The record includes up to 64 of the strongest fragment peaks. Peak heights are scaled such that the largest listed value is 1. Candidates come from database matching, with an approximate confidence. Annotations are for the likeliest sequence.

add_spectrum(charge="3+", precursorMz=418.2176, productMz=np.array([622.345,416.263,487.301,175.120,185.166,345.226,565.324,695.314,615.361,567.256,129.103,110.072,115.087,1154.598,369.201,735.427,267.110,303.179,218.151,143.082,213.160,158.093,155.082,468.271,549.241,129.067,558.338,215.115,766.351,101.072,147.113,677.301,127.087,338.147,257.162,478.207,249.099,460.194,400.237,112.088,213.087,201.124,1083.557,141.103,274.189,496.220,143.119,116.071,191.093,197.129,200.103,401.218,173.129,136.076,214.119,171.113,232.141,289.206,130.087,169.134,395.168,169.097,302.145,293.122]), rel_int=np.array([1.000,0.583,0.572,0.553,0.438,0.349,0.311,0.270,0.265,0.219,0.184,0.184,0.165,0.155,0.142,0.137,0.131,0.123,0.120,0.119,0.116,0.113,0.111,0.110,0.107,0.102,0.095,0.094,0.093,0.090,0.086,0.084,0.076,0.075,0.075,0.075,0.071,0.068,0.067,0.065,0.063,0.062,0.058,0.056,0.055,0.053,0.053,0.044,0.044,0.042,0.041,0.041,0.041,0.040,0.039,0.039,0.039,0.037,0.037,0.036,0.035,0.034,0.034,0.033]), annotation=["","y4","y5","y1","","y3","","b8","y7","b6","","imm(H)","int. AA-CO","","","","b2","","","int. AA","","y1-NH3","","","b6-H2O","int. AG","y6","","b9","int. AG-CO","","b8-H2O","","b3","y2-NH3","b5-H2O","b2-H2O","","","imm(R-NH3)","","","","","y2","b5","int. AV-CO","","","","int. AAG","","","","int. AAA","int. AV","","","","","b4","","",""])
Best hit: EHAGTAAGAAAAVR
P(correct): 0.99
PTMs: none | Monoisotopic mass: 1251.6320 Da | Mass error: -0.8 ppm | Explained intensity: 54% | Backbone bonds with an ion: 12 of 13 | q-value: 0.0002 | Source protein: phospholipase C (plcN2, A0ABY3YY99) | Protein's organism: Streptomyces rimosus | Residues whose order the peaks leave open: E1-H2

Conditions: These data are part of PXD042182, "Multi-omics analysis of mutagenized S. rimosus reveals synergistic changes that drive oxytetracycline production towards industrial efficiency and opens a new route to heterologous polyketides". Biological source: Streptomyces rimosus subsp. rimosus. Proteins were digested with trypsin. Mass spectrometer used: Q Exactive HF. The peak lists were processed by MaxQuant, which moves fragments of known charge to their 1+ m/z.